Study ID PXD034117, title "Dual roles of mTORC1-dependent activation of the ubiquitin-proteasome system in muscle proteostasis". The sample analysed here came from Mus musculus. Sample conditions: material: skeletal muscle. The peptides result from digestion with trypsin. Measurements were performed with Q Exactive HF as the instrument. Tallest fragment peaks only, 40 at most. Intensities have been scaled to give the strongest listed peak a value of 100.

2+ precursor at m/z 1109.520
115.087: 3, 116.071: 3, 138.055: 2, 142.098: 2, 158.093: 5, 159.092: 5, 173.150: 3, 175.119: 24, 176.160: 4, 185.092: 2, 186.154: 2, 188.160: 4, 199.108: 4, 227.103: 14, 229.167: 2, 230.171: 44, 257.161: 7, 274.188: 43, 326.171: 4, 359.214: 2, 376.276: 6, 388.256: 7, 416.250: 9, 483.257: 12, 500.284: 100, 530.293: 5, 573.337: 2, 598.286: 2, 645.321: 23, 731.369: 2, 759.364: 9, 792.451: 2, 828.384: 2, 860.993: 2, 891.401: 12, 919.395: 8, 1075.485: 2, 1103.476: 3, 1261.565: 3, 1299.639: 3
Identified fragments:
  175.119 y1 +R
  274.188 y2 +V
  500.284 y4 +PE
  1299.639 y11
  416.250 b1 +[+229.1629]-W
  530.293 b2 +N
  645.321 b3 +D
  759.364 b4 +N
  919.395 b5 +C[+57.0215]
  1103.476 b7 +PS
  158.093 y1-NH3
  257.161 y2-NH3
  483.257 y4-NH3
  598.286 y5-NH3
  388.256 a1
  731.369 a4
  891.401 a5
  1075.485 a7
  185.092 int. PS
  199.108 int. PE-CO
  227.103 int. PE
  326.171 int. PEV
  159.092 Imm-W
  230.171 whole tag
Top candidate: [+229.1629]-WNDNC[+57.0215]PSWNTVDPEVR
ID confidence: 0.99
Could also be: none found
Elemental formula: C93[13C]4H141N26[15N]O31S
Monoisotopic mass: 2217.0112 Da